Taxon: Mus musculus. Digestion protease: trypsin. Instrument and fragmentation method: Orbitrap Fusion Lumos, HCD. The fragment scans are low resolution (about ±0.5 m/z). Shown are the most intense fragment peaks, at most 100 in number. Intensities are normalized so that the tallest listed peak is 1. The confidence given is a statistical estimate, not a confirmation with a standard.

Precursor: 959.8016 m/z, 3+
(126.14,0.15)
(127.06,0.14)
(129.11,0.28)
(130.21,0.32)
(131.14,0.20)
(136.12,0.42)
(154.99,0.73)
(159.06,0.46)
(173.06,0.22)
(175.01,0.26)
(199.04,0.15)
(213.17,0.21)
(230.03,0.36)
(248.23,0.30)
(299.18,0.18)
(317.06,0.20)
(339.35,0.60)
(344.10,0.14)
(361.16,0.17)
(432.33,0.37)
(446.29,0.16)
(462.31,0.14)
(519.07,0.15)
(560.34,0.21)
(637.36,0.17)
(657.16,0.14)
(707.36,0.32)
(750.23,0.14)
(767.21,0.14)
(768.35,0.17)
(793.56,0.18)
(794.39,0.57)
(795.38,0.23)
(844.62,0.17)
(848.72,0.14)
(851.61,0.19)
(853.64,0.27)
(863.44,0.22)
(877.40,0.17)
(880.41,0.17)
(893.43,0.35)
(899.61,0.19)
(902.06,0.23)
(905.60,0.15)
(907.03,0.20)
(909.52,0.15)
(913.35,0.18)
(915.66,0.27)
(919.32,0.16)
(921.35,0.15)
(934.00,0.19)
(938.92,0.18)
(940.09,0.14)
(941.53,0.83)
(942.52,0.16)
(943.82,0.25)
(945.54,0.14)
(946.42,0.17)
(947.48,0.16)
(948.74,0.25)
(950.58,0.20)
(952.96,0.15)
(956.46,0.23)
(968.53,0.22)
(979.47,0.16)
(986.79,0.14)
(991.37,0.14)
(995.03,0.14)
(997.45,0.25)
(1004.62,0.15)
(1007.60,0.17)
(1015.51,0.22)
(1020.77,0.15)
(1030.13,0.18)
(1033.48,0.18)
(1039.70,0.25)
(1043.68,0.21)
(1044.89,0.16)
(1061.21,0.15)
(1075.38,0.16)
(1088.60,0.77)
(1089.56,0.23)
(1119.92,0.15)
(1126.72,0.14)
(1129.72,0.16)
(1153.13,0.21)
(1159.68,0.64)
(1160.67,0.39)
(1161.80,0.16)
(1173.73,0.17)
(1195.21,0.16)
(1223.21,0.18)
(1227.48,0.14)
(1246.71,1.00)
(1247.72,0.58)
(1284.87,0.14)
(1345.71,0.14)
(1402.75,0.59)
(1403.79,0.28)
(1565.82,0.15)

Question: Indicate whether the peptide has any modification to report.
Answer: No, there is none to report.

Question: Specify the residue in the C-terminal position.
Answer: It is arginine (R).

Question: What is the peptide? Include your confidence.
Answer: SAASFFACLVMIAYGVSAFFSFQAWR
Est. probability: 99%

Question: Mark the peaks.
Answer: 175.01: y1, 361.16: y2, 432.33: y3, 560.34: y4, 707.36: y5, 794.39: y6, 941.53: y7, 1088.60: y8, 1246.71: y10, 1345.71: y11, 1402.75: y12, 1565.82: y13, 230.03: b3, 997.45: b10, 657.16: b13^2, 299.18: b4-H2O, 880.41: b9-H2O, 979.47: b10-H2O, 1033.48: b20-H2O^2, 1159.68: y9 or b22^2, 136.12: immonium Y, 795.38: y6 M+1, 942.52: y7 M+1, 1089.56: y8 M+1, 1247.72: y10 M+1, 1403.79: y12 M+1

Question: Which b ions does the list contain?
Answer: b3, b10 and b13.

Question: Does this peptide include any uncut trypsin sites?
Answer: The peptide contains none.

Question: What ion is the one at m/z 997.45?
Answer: The ion b10 accounts for m/z 997.45: the first 10 residues (SAASFFACLV), charge 1+.